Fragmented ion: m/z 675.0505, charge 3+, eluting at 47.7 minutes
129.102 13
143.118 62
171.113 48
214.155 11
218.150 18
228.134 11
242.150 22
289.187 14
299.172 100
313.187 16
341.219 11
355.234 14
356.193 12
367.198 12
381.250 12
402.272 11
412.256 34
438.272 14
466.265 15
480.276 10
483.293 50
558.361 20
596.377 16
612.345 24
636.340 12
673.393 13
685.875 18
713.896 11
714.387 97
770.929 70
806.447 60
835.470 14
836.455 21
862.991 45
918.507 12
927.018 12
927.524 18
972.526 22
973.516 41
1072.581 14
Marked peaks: 218.150 y2 +AK, 289.187 y3 +A, 402.272 y4 +L, 558.361 y6 +GV, 673.393 y7 +N(deam), 836.455 y8 +Y, 973.516 y9 +H, 1072.581 y10 +V, 636.340 y12^2 +QA, 685.875 y13^2 +V, 714.387 y14^2 +G, 770.929 y15^2 +I, 806.447 y16^2 +A, 862.991 y17^2 +L, 927.018 y18^2 +Q, 171.113 b2 +AV, 299.172 b3 +Q, 412.256 b4 +L, 483.293 b5 +A, 596.377 b6 +I, 129.102 y1-H2O, 918.507 y18-NH3^2, 466.265 b5-NH3, 143.118 a2, 214.155 internal-QL-CO, 228.134 internal-VQ, 242.150 internal-QL, 313.187 internal-QLA, 341.219 internal-VQL, 355.234 internal-LAIG, 356.193 internal-GVQA, 927.524 y18^2 iso1
What it could be:
* AVQLAIGVQAVHYN(deam)GVLAAK - 0.99
Mods: deamidation on N14
Chemical formula: C92H151N25O26
Precursor mass error: +1.7 ppm
Organism: Homo sapiens
Neutral mass: 2022.130 Da
Order not shown by the fragments: A1-V2, Q9-A10, G15-V16, A19-K20

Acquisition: Biological source: Homo sapiens. Digestion was done with trypsin. Spectra were acquired by HCD fragmentation.